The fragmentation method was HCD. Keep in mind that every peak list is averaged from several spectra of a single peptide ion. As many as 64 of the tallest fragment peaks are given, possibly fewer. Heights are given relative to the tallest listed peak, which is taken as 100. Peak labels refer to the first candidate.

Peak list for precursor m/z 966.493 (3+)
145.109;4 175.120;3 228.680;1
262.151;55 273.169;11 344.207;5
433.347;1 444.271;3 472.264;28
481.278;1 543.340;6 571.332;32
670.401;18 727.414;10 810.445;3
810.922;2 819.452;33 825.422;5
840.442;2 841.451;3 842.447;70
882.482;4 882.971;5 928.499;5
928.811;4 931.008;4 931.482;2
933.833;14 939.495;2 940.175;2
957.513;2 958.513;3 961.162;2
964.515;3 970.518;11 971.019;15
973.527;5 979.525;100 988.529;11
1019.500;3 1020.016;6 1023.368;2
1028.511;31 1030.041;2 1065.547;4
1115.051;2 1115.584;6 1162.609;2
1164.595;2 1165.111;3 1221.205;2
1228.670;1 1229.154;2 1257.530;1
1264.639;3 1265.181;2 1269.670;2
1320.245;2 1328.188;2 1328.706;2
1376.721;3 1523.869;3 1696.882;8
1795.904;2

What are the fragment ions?
175.120 = y1+ +R | 262.151 = y2+ +S | 973.527 = y9+ | 819.452 = y15++ | 931.482 = y17++ +GS(+79.97) | 1028.511 = y19++ +PP | 273.169 = b1+ +(+144.10)-Q | 344.207 = b2+ +A | 472.264 = b3+ +Q | 571.332 = b4+ +V | 670.401 = b5+ +V | 727.414 = b6+ +G | 842.447 = b7+ +D | 939.495 = b8+ +P | 810.445 = y15-H2O++ | 810.922 = y15-NH3++ | 882.482 = y17-H3PO4++ | 931.008 = y18-H3PO4++ | 979.525 = y19-H3PO4++ | 1020.016 = y19-NH3++ | 1065.547 = y21-H3PO4++ | 1164.595 = y23-H3PO4++ | 1228.670 = y24-H3PO4++ | 825.422 = b7-NH3+ | 1162.609 = b11-H3PO4+ | 1269.670 = b24-H3PO4++ | 444.271 = a3+ | 543.340 = a4+ | 933.833 = parent-H3PO4+++ | 145.109 = whole tag | 882.971 = y17-H3PO4++ iso1 | 1165.111 = y23-H3PO4++ iso1 | 1229.154 = y24-H3PO4++ iso1

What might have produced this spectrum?
(+144.10)-QAQVVGDPPGS(+79.97)PSPVQRPTTLALDSR (0.85); (+144.10)-QAQVVGDPPGSPS(+79.97)PVQRPTTLALDSR (0.15)
The doubt is over which residue is modified.

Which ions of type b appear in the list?
b1, b2, b3, b4, b5, b6, b7 and b8.

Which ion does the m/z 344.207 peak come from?
The signal at m/z 344.207 corresponds to b2+, namely the first 2 residues (QA), charge 1+.

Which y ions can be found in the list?
y1, y2, y9, y15, y17 and y19.

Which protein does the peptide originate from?
Unconventional myosin-IXb (Myo9b, Q9QY06), residues 1208 to 1233.